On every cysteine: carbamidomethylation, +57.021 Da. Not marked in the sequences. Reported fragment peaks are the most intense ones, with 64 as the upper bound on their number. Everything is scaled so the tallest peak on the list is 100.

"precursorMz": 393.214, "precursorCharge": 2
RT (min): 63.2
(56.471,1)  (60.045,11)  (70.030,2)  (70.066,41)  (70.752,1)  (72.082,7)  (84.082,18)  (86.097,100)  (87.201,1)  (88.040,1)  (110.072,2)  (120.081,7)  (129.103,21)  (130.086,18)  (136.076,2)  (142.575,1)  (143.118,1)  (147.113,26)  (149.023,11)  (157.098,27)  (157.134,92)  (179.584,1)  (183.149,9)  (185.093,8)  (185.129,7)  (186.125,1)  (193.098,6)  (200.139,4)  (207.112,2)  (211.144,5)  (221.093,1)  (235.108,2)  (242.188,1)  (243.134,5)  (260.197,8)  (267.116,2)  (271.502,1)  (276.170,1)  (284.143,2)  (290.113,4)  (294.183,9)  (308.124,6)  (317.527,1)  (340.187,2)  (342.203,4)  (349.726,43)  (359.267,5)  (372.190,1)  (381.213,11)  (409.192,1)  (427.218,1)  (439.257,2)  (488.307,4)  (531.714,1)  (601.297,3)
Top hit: ALGYSFK
Probability correct: 80%
Fragment annotation: y1 147.113; y2 294.183; y3 381.213; y5 601.297; b2 185.129; y1-18 129.103; y1-17 130.086; y2-18 276.170; a2 157.134; int(GY-28) 193.098; int(SF-28) 207.112; int(GY) 221.093; int(SF) 235.108; int(GYS-18) 290.113; int(GYS) 308.124; Imm-S 60.045; Imm-K-17 84.082; Imm-L/I 86.097; Imm-F 120.081; Imm-Y 136.076

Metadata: Protein cleavage by trypsin.